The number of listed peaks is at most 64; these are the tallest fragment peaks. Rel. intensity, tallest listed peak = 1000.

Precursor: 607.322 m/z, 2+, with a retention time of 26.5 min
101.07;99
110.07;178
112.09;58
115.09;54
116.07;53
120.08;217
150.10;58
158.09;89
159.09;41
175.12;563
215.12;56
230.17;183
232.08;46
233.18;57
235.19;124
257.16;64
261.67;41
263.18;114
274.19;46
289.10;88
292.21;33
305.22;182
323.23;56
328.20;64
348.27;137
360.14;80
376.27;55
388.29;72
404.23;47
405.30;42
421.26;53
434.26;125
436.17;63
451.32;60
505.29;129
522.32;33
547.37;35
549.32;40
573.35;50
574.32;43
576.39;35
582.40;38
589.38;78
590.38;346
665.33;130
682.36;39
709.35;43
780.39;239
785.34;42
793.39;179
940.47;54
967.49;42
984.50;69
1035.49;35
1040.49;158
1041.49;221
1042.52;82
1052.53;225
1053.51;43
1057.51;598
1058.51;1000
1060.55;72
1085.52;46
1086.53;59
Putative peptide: [TMTpro]-EAC[Carbamidomethyl]QFVR (0.99)
Molecular formula: C46[13C]7H85N13[15N]2O15S | From protein: Palmitoyl thioesterase CPT1C (Cpt1c, Q8BGD5) | Organism: Mus musculus | Neutral mass: 1212.629 Da | Order not shown by the fragments: none
Peak annotations: y1 175.12 | y6 780.39 | imm. F 120.08 | intact tag 305.22 | b4 793.39 | b3 665.33 | b2 505.29 | b1 434.26 | imm. Q 101.07 | y1-NH3 158.09 | y2-NH3 257.16 | int(C[Carbamidomethyl]QF) 436.17 | imm. R-NH3 112.09 | y3 421.26 | y3-NH3 404.23 | y2 274.19 | y5 709.35 | y4 549.32

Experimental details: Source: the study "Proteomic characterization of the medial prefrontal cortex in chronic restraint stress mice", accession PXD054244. Organism(s): Mus musculus. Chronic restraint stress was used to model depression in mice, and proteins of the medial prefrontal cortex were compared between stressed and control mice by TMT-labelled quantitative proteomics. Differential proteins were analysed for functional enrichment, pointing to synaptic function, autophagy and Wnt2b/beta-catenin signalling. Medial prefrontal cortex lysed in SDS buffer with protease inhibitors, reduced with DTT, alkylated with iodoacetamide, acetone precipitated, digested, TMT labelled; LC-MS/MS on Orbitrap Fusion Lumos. Sample details: material: medial prefrontal cortex. Digestion was done with trypsin. Acquired on Orbitrap Fusion Lumos.